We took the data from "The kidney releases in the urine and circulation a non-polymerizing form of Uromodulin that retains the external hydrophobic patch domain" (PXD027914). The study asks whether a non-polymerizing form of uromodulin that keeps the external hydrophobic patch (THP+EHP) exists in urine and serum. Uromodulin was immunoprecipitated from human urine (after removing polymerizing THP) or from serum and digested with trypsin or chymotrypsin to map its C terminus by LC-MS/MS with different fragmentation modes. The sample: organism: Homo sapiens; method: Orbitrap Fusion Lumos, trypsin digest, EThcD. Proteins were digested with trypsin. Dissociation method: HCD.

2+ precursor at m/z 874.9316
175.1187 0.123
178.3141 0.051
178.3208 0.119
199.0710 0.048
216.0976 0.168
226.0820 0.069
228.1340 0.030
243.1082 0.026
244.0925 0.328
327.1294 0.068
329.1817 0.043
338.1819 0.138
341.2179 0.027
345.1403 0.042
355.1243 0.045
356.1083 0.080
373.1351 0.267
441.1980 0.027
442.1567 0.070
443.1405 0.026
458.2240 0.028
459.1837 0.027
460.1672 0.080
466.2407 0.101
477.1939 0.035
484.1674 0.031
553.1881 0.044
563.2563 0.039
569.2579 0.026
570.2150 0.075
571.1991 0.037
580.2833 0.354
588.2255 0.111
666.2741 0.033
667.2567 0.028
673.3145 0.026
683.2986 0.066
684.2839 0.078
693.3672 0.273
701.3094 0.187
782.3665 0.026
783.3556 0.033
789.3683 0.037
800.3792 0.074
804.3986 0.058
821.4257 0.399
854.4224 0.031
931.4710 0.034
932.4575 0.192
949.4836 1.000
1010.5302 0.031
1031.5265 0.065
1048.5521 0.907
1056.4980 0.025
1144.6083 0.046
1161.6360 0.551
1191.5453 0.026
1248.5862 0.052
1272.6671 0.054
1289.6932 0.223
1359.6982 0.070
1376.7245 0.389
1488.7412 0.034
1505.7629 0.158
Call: NEESQLVQQINQYR 99%
Modifications: none | Calculated mass: 1747.8489 Da | Precursor mass error: -0.2 ppm | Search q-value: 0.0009 | Measured neutral mass: 1747.849 Da | Residues the ladder does not order: N1-E2
Peak assignments: 175.1187 = y1 +R, 338.1819 = y2 +Y, 466.2407 = y3 +Q, 580.2833 = y4 +N, 693.3672 = y5 +I, 821.4257 = y6 +Q, 949.4836 = y7 +Q, 1048.5521 = y8 +V, 1161.6360 = y9 +L, 1289.6932 = y10 +Q, 1376.7245 = y11 +S, 1505.7629 = y12 +E, 244.0925 = b2 +NE, 373.1351 = b3 +E, 460.1672 = b4 +S, 588.2255 = b5 +Q, 701.3094 = b6 +L, 800.3792 = b7 +V, 1056.4980 = b9 +QQ, 563.2563 = y4-NH3, 804.3986 = y6-NH3, 932.4575 = y7-NH3, 1031.5265 = y8-NH3, 1144.6083 = y9-NH3, 1272.6671 = y10-NH3, 1359.6982 = y11-NH3, 1488.7412 = y12-NH3, 226.0820 = b2-H2O, 355.1243 = b3-H2O, 356.1083 = b3-NH3, 442.1567 = b4-H2O, 443.1405 = b4-NH3, 570.2150 = b5-H2O, 571.1991 = b5-NH3, 683.2986 = b6-H2O, 684.2839 = b6-NH3, 782.3665 = b7-H2O, 783.3556 = b7-NH3, 216.0976 = a2, 345.1403 = a3, 673.3145 = a6, 228.1340 = int. VQ, 243.1082 = int. NQ, 329.1817 = int. SQL, 341.2179 = int. QLV, 458.2240 = int. ESQL